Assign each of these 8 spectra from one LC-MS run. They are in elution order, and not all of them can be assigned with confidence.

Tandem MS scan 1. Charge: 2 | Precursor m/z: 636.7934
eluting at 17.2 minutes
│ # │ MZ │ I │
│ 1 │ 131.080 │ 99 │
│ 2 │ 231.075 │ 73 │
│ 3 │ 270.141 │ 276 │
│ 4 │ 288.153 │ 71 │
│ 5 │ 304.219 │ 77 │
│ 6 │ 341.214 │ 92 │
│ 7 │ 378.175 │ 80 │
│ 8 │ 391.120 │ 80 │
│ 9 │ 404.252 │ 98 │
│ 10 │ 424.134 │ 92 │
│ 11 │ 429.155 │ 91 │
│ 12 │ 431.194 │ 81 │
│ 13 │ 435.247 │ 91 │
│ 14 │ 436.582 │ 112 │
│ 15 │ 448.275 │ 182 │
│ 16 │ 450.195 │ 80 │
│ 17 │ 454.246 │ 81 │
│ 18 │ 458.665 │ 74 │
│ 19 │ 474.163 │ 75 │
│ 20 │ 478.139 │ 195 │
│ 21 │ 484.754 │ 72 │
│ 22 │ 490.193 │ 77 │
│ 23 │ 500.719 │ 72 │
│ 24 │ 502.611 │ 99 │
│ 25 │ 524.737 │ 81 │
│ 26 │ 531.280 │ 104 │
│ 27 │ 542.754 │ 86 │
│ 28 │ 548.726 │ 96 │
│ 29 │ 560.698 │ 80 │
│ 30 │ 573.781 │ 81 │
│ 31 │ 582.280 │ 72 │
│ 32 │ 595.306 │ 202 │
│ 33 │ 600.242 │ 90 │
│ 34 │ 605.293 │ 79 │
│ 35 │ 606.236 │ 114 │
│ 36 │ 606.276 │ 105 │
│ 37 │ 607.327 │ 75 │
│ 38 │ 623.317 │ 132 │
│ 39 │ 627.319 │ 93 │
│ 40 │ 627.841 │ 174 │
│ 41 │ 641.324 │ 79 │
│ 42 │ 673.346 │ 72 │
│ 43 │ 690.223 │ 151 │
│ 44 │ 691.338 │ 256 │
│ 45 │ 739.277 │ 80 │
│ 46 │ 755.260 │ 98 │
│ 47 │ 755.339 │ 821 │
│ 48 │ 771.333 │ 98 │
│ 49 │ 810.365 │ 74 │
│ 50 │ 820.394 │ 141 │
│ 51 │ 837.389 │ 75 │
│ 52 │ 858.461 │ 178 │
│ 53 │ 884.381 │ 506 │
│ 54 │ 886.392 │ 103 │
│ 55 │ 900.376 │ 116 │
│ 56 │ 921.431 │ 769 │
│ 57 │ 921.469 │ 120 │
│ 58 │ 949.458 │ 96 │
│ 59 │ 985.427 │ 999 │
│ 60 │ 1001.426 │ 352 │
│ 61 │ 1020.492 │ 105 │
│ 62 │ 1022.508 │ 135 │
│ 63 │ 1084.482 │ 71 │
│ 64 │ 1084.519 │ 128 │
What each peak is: 270.141 is b3-H2O, 288.153 is b3, 378.175 is y6++, 448.275 is y4, 490.193 is internal VTEC[Carbamidomethyl], 542.754 is y9++, 595.306 is y5, 691.338 is y6-CH4SO, 755.339 is y6, 884.381 is y7, 921.431 is y8-CH4SO, 985.427 is y8, 1020.492 is y9-CH4SO, 1084.519 is y9
Possible identities:
- TSVTEC[Carbamidomethyl]M[Oxidation]TSIK, probability 0.90
Monoisotopic mass: 1271.5737 Da
Intensity explained: 47%
Cleavages seen: 6 of 10
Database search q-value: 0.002
Residues the ladder does not order: T1-S2, T8-K11

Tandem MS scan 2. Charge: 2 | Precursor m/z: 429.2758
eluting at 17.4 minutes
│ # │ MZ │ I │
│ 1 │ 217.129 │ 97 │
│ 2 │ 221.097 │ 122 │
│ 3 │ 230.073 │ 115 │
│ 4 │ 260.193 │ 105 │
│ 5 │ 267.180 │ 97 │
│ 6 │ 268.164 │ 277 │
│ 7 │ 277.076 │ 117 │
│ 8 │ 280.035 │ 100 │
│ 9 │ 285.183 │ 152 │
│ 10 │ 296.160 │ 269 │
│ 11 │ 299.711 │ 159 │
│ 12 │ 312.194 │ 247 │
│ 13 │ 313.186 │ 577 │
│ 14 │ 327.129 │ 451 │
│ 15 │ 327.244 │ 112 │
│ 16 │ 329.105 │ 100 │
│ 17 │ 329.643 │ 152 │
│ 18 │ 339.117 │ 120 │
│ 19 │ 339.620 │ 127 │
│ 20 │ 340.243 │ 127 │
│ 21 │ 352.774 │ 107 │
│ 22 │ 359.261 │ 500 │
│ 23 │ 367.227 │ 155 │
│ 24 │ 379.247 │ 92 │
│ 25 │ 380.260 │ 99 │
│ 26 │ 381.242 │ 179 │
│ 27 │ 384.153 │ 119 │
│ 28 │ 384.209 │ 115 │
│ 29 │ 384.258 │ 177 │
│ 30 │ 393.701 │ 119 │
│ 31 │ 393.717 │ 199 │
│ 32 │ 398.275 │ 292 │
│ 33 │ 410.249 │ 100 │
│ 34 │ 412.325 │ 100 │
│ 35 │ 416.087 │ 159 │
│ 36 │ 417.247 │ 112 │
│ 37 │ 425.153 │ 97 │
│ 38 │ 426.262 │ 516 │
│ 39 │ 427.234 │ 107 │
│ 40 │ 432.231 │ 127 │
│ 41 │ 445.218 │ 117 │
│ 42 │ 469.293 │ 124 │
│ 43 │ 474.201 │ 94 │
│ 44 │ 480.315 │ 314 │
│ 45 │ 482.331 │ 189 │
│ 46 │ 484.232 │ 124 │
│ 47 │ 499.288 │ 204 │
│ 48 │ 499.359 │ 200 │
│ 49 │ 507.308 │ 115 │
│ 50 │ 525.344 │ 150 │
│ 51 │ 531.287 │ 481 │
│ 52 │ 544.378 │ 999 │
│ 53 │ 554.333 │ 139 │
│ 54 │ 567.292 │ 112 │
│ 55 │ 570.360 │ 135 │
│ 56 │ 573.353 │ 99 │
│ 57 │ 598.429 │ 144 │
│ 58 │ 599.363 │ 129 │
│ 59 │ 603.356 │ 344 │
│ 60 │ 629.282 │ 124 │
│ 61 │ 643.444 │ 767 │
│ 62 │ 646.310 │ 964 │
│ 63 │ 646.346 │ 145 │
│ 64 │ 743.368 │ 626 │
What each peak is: no assignments
Possible identities: none found

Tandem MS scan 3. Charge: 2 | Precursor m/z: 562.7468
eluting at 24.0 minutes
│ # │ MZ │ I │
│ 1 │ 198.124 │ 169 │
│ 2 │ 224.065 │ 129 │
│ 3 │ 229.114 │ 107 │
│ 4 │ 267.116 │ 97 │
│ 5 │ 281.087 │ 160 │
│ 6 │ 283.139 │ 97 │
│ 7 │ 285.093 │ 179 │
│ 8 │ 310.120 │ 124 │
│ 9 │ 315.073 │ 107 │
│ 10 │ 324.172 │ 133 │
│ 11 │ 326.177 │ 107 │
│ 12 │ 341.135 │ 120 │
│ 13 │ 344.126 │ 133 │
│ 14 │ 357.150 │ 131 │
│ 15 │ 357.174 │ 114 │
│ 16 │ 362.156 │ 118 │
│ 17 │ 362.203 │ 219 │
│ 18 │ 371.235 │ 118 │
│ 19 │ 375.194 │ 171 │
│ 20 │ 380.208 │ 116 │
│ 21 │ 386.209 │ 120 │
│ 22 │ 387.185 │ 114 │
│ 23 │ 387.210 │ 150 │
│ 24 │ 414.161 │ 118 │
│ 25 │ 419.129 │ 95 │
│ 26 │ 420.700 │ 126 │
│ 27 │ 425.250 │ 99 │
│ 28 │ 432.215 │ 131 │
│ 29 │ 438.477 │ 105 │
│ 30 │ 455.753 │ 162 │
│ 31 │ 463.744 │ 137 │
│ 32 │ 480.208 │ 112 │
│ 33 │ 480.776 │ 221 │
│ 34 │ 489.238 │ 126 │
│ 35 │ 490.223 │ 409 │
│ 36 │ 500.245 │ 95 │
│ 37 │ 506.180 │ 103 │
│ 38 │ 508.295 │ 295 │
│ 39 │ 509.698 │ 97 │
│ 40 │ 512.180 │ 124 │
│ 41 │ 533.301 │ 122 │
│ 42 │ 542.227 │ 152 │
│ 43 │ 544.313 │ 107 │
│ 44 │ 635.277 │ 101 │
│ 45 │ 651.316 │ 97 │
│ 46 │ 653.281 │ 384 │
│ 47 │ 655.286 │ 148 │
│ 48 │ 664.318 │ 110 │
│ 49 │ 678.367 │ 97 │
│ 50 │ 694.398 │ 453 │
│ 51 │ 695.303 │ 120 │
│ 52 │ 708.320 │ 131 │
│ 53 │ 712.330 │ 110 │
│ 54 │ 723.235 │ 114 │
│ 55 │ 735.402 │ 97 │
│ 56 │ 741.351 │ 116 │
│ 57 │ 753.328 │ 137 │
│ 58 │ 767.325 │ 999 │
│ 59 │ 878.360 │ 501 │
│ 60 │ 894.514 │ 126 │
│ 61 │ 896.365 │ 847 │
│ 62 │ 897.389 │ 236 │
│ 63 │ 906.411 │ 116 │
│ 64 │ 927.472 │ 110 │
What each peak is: 229.114 is b2, 357.174 is internal LEN, 375.194 is y3, 490.223 is y4, 635.277 is y5-H2O, 653.281 is y5, 767.325 is y6, 878.360 is y7-H2O, 896.365 is y7
Possible identities:
- DLENYDAER, probability 0.95
Monoisotopic mass: 1123.4782 Da
Intensity explained: 33%
Cleavages seen: 5 of 8
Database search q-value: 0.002
Residues the ladder does not order: D1-L2, A7-R9

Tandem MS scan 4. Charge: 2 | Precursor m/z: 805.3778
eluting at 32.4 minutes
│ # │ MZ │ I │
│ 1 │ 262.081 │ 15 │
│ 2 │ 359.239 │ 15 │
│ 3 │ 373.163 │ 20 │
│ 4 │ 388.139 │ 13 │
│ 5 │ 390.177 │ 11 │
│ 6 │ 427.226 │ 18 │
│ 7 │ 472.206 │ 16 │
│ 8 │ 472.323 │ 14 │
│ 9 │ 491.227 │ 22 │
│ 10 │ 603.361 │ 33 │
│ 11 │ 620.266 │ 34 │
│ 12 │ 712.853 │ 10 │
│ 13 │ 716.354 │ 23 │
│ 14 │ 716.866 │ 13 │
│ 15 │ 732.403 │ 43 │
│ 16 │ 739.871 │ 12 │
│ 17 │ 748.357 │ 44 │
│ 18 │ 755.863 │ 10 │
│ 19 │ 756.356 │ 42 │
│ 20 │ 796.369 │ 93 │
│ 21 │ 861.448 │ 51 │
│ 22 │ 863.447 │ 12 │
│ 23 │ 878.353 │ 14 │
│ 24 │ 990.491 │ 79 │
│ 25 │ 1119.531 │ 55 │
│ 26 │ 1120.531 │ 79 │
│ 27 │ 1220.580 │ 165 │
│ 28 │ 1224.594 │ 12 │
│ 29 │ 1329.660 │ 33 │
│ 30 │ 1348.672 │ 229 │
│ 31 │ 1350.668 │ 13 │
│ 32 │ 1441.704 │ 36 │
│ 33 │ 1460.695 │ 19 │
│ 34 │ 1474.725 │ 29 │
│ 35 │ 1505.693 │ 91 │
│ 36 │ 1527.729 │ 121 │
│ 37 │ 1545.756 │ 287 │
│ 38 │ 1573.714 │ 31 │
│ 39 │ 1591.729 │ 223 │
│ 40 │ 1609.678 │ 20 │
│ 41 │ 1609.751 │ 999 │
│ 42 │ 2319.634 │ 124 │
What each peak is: 491.227 is b4, 620.266 is b5, 732.403 is y6, 796.369 is p-H2O++, 861.448 is y7, 878.353 is b7, 990.491 is y8, 1119.531 is y9, 1609.751 is p
Possible identities:
- QNTFEEESRERGK, probability 0.80
- other, probability 0.20

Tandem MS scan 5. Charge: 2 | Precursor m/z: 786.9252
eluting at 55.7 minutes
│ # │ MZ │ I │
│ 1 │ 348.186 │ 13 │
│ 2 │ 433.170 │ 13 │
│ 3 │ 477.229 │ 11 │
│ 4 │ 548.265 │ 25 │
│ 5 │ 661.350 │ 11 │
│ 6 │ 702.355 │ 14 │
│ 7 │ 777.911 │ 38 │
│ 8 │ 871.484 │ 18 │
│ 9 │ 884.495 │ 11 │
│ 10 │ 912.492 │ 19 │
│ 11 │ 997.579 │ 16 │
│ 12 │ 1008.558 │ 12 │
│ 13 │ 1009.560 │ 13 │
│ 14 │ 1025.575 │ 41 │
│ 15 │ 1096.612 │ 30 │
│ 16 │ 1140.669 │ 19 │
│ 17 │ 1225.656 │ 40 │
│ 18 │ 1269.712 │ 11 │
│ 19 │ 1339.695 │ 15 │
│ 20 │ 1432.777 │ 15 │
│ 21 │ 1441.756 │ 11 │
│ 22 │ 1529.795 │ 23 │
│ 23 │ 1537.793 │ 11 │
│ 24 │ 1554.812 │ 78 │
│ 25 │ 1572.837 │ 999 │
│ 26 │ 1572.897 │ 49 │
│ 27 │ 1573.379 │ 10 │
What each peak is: 548.265 is y5, 661.350 is y6, 702.355 is b7, 777.911 is p-H2O++, 871.484 is y8, 912.492 is b9, 997.579 is a10, 1025.575 is b10, 1572.837 is p
Possible identities:
- SSLIVSDPLIQTGDK, probability 0.60
- other, probability 0.40

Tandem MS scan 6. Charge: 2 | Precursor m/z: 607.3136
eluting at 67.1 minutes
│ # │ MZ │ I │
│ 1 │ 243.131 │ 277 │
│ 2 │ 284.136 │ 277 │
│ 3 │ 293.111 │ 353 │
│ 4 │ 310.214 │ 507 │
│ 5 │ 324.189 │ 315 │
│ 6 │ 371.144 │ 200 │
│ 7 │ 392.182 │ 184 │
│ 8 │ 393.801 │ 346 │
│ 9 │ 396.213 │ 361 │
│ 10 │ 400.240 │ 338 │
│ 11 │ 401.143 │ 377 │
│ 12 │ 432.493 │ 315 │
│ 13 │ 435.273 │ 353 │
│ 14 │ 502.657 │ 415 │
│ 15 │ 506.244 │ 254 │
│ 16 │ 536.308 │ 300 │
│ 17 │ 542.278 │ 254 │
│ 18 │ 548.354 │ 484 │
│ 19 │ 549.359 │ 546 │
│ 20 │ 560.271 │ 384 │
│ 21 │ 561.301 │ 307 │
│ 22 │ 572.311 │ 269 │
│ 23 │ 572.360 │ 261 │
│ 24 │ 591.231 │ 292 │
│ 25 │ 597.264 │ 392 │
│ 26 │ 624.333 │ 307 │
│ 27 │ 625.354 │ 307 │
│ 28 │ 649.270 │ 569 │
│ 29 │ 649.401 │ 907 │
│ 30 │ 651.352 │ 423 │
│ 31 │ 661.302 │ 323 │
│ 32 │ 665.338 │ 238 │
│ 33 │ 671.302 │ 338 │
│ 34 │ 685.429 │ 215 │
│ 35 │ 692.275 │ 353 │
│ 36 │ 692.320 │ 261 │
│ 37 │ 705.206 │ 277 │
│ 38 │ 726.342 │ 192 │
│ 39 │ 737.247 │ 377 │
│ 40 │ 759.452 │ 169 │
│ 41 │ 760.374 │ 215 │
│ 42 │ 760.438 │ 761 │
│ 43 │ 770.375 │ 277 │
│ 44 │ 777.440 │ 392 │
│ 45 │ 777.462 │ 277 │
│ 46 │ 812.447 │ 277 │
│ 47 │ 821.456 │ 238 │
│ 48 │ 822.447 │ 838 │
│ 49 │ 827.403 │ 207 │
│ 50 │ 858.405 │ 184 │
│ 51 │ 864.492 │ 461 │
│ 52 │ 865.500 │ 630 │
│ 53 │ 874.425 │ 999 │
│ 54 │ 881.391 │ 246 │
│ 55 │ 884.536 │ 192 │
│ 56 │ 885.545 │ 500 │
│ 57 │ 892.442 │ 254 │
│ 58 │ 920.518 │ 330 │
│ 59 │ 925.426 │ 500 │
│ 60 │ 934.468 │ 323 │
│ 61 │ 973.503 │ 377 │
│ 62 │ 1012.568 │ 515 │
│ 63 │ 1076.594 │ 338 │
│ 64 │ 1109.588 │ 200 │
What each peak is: 435.273 is y3, 548.354 is y4, 649.401 is y5, 759.452 is y6-H2O, 760.438 is y6-NH3, 777.462 is y6, 864.492 is y7, 874.425 is b8-H2O, 892.442 is b8
Possible identities:
- SDFSQTLLFR, probability 0.98
Monoisotopic mass: 1212.6139 Da
Intensity explained: 20%
Cleavages seen: 6 of 9
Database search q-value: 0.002
Residues the ladder does not order: S1-F3, F9-R10

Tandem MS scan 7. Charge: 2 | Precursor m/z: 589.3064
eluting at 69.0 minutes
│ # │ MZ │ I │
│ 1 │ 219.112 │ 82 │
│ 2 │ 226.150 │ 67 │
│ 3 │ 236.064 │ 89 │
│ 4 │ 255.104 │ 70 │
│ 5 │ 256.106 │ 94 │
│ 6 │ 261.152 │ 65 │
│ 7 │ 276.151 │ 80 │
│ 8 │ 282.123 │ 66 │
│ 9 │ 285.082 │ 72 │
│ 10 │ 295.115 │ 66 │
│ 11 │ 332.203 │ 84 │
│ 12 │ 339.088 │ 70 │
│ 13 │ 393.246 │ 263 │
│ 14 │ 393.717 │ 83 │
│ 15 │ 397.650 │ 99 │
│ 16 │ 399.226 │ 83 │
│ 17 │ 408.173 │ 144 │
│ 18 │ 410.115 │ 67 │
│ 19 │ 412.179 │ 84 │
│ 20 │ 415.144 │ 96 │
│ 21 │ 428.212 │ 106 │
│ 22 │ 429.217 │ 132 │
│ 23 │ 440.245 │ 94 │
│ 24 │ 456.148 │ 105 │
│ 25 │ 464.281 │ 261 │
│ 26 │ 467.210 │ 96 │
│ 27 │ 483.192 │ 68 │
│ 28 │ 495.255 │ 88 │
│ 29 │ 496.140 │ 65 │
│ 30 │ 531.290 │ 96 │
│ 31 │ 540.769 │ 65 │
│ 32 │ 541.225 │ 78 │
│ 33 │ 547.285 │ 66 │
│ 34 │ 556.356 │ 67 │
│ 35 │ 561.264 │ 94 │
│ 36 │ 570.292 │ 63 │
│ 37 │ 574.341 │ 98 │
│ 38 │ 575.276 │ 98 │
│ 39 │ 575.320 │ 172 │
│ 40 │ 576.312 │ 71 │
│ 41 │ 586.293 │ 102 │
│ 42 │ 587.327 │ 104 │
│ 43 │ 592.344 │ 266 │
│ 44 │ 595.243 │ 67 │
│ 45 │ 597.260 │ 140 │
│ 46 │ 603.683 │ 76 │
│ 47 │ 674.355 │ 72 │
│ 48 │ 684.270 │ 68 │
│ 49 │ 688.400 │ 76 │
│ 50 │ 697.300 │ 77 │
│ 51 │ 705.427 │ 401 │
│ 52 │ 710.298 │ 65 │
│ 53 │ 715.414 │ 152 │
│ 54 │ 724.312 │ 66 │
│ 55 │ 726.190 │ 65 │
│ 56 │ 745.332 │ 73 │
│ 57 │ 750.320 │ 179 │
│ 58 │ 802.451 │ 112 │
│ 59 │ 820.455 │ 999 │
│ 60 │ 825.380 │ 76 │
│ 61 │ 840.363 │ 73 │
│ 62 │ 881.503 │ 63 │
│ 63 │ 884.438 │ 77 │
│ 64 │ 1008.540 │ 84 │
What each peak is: 393.246 is y3, 428.212 is internal DLQA, 456.148 is b4-NH3, 464.281 is y4, 495.255 is y8-NH3++, 575.320 is y5-NH3, 592.344 is y5, 688.400 is y6-NH3, 705.427 is y6, 802.451 is y7-H2O, 820.455 is y7
Possible identities:
- GNWDLQAFVK, probability 0.95
Monoisotopic mass: 1176.5928 Da
Intensity explained: 39%
Cleavages seen: 5 of 9
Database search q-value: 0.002
Residues the ladder does not order: G1-W3, F8-K10

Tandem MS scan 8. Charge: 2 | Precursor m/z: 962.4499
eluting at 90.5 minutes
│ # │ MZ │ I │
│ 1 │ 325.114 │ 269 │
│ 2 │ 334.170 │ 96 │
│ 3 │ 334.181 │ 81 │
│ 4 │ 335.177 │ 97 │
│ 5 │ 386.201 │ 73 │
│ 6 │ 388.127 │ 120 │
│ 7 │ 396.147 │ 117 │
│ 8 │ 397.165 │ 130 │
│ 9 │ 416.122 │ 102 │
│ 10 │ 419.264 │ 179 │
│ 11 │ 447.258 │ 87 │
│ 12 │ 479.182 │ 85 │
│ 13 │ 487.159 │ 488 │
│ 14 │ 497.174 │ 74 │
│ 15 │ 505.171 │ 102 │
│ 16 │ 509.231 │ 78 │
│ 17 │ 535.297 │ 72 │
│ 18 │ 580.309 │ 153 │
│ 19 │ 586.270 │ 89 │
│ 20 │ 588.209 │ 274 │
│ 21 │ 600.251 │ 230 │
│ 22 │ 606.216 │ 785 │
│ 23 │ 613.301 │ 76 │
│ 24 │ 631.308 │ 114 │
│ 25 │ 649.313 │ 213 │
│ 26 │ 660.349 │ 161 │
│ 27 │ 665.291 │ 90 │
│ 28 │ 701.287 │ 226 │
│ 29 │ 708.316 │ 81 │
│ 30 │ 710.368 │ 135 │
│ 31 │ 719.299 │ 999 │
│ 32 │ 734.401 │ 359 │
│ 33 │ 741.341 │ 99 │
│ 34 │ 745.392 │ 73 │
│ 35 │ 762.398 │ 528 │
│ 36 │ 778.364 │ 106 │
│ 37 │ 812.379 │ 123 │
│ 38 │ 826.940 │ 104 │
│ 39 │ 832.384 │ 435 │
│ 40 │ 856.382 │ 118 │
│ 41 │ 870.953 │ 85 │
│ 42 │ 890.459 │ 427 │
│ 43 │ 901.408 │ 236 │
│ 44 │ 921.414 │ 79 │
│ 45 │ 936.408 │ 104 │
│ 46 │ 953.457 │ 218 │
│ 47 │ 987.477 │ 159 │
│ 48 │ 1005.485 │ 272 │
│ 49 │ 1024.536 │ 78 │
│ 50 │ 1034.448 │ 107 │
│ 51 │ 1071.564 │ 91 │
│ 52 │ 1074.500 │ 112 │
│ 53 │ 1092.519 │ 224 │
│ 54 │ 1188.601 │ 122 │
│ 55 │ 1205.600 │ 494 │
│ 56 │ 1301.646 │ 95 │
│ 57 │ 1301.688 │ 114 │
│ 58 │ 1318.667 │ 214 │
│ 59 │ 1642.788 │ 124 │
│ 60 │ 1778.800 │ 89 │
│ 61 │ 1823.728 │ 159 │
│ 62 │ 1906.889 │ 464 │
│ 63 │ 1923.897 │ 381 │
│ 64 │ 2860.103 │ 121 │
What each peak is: 588.209 is b6-H2O, 606.216 is b6, 701.287 is b7-H2O, 719.299 is b7, 832.384 is b8, 901.408 is b9-H2O, 987.477 is y9-H2O, 1005.485 is y9, 1074.500 is y10-H2O, 1092.519 is y10, 1205.600 is y11, 1301.646 is y12-NH3, 1318.667 is y12, 1923.897 is p
Possible identities:
- EMGNSSIISSVSEGPHHR, probability 0.60
- other, probability 0.40

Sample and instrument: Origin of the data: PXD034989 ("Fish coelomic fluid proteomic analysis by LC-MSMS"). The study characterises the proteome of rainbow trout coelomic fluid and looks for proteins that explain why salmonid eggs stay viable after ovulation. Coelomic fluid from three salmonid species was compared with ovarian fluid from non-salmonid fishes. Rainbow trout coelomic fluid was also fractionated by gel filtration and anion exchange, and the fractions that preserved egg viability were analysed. Protease: trypsin. The mass spectrometer used for acquisition was timsTOF Pro.